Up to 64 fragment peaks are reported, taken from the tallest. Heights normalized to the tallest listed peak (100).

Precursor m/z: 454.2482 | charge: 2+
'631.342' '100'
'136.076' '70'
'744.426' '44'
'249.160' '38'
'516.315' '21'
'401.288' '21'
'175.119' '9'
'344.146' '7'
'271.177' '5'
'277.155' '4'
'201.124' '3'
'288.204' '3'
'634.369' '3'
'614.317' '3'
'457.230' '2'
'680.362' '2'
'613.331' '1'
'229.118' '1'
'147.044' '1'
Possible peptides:
* YLDDILR (confidence 99%)
PTMs: none
Theoretical neutral mass: 906.4811 Da
Precursor error: +0.8 ppm
Bonds covered: 6 of 6
Protein match: Beta-galactosidase (LOC113504558, A0A7E5WQU6)
Organism: Trichoplusia ni
Labelled peaks: y(5) (631.342); immonium Y (136.076); y(6) (744.426); a(2) (249.160); y(4) (516.315); y(3) (401.288); y(1) (175.119); internal-LDD (344.146); y(2)-17 (271.177); b(2) (277.155); internal-LD-28 (201.124); y(2) (288.204); y(5)-17 (614.317); internal-LDDI (457.230); y(5)-18 (613.331); internal-LD (229.118)

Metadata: Species in the dataset: Spodoptera frugiperda and Trichoplusia ni. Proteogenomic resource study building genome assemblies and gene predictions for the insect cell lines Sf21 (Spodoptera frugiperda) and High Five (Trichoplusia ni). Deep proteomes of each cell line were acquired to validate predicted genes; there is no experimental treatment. Recorded for this sample: strain: High Five; material: cells; extract: tryptic peptides, high pH reversed-phase prefractionated; method: MaxQuant Andromeda peak list, HCD FTMS. Protease used: trypsin. These are deconvoluted peaks, so an ion of higher charge, the precursor included, can appear at its 1+ m/z.